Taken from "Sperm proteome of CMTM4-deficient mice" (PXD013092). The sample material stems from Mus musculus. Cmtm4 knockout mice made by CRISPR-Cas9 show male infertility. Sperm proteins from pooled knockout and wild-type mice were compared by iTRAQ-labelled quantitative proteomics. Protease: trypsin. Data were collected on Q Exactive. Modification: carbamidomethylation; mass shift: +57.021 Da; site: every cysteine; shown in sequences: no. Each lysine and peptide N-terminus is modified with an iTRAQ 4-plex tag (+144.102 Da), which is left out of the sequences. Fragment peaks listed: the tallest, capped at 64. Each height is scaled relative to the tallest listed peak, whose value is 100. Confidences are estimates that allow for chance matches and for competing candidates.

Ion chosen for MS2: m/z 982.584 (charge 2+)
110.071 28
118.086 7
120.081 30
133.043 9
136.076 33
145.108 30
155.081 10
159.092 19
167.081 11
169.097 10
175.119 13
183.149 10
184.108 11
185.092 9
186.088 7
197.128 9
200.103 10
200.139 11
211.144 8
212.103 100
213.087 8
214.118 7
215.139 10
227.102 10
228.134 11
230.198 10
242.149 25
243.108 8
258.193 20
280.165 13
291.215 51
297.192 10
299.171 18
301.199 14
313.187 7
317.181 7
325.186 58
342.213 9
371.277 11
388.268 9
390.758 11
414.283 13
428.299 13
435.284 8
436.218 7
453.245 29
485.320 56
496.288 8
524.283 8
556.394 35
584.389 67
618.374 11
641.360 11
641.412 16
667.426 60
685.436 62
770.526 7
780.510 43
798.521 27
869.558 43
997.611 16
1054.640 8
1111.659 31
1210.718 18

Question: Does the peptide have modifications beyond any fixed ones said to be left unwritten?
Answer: None.

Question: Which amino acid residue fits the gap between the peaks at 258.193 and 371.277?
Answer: The difference is 113.084, which corresponds to leucine or isoleucine (L/I), residue mass 113.084.

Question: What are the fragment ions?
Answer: 118.086 -> y1, 317.181 -> y3, 641.360 -> y6, 258.193 -> b1, 371.277 -> b2, 428.299 -> b3, 485.320 -> b4, 584.389 -> b5, 685.436 -> b6, 798.521 -> b7, 869.558 -> b8, 997.611 -> b9, 1054.640 -> b10, 1111.659 -> b11, 1210.718 -> b12, 299.171 -> y3-H2O, 667.426 -> b6-H2O, 780.510 -> b7-H2O, 230.198 -> a1, 556.394 -> a5, 770.526 -> a7, 214.118 -> internal GGV, 228.134 -> internal LGG, 243.108 -> internal QGG, 313.187 -> internal IAQ, 325.186 -> internal LPN, 453.245 -> internal PNIQ, 524.283 -> internal PNIQA, 145.108 -> whole tag

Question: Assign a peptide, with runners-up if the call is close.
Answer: LLGGVTIAQGGVLPNIQAV
Est. probability: 0.99
Not ruled out: none in contention

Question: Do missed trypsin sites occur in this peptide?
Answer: The peptide contains none.

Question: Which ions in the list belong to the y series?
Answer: y1, y3 and y6.